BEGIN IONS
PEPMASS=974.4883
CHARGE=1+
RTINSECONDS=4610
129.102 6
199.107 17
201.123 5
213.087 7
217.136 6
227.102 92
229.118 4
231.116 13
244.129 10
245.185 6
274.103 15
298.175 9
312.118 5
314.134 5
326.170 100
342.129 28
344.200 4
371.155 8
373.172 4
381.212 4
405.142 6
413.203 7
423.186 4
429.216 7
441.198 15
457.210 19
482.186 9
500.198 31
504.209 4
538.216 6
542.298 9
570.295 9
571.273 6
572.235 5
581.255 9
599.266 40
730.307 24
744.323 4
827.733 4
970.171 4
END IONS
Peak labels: 245.185 is y2, 274.103 is b3, 371.155 is b4, 500.198 is b5, 599.266 is b6, 730.307 is b7, 482.186 is b5-H2O, 581.255 is b6-H2O, 571.273 is a6, 326.170 is int. PEV, 342.129 is int. DPE, 344.200 is int. VML, 441.198 is int. DPEV, 457.210 is int. PEVM, 570.295 is int. PEVML
Peptide: SADPEVMLL (very high)
Modified residues: none
Calculated monoisotopic mass: 973.4790 Da
Precursor mass error: +2.0 ppm
Share of listed intensity explained: 57%
Bonds covered: 5 of 8
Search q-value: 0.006
Observed mass: 973.481 Da
Order not shown by the fragments: S1-D3

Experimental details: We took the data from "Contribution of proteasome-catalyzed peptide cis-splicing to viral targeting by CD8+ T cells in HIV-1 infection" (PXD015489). Source organism: Homo sapiens. Sample details: strain: C8166; material: T cell line cells; treatment: uninfected; extract: HLA class I-bound peptides (W6/32 immunoprecipitation). Peptides analyzed as is, no protease digest. Tandem mass spectra were obtained on Orbitrap Fusion Lumos.